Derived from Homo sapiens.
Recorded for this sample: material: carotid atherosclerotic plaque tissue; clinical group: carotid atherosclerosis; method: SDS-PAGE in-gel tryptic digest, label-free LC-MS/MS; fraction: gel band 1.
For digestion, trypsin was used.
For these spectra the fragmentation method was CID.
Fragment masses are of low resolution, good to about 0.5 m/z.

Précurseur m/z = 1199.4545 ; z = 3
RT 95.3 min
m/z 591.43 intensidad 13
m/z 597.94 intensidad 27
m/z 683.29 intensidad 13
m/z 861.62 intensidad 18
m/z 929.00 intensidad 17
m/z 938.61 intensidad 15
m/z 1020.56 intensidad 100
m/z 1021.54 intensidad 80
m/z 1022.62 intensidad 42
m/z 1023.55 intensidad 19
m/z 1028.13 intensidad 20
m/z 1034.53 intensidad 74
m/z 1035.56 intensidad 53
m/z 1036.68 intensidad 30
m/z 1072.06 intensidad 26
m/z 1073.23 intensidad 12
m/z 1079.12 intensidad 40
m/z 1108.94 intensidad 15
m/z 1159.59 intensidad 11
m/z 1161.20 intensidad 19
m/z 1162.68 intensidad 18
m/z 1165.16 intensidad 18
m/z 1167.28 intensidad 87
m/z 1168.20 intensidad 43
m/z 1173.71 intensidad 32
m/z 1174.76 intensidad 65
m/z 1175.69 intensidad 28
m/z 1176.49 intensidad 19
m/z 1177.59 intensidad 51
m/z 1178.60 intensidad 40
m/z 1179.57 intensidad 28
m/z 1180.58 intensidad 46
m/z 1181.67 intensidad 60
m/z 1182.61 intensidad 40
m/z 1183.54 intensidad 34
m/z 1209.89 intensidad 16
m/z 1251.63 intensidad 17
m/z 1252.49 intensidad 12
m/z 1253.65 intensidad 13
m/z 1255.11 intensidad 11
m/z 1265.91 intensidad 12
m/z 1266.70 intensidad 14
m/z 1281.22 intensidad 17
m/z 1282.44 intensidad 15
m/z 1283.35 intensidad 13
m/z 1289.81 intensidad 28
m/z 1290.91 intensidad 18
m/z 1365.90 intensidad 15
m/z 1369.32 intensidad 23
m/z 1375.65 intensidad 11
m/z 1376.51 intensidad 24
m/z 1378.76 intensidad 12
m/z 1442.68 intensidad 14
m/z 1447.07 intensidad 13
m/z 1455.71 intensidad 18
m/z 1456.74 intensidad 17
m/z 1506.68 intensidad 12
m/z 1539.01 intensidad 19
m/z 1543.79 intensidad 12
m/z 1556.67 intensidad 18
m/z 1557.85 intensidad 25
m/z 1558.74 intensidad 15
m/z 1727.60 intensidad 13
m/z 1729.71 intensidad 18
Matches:
1) C(cam)IDGQC(pam)IC(cam)DDGFTGEDC(cam)SQLAC(cam)PSDC(cam)NDQGK (0.35)
Fragment matches:
| m/z | ion |
|---|---|
| 1020.56 | y9 |
| 1180.58 | y10 |
| 1455.71 | b12 |
| 1556.67 | b13 |
| 861.62 | b7 or y15-18^2 |
| 1173.71 | y21^2 or b20^2 |
| 1251.63 | y11 or b10 |
| 1456.74 | b12 isotope |